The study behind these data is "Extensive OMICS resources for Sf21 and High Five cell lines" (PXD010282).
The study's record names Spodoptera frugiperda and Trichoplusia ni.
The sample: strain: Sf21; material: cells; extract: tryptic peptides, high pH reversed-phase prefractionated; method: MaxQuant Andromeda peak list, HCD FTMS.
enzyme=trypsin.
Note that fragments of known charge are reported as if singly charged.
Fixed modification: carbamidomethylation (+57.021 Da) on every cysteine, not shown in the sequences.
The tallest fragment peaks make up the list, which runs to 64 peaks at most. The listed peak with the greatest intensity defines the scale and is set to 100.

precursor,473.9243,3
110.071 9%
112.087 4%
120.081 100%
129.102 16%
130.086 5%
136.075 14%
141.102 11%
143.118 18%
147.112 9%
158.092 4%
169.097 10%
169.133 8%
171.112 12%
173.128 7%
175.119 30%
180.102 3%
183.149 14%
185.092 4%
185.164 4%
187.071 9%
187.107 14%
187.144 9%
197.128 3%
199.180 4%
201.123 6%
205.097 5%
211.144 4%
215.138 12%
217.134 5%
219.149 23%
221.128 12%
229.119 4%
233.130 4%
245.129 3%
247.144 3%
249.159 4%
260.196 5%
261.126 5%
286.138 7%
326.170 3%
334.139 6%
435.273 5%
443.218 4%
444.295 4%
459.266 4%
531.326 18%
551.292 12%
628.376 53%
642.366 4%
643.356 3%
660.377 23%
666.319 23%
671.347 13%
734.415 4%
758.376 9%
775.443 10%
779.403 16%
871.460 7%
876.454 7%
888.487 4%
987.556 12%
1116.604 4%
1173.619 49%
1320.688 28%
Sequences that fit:
1. VFGEVLDELSRR, probability 0.99
Matched intensity: 47%; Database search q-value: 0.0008; Residues the ladder does not order: L6-D7, E8-R11
Fragment matches: {"R-NH3 immonium": 112.09, "F immonium": 120.08, "y1-NH3": 158.09, "internal-LS-CO": 173.13, "y1": 175.12, "internal-GE": 187.07, "internal-LS": 201.12, "internal-FG": 205.10, "a2": 219.15, "internal-EV": 229.12, "b2": 247.14, "internal-GEV": 286.14, "internal-FGE": 334.14, "y5-H2O": 642.37, "y5-NH3": 643.36, "y5": 660.38, "y6-NH3": 758.38, "y7-NH3": 871.46, "y7": 888.49, "y8": 987.56, "y9": 1116.60, "y10": 1173.62, "y11": 1320.69}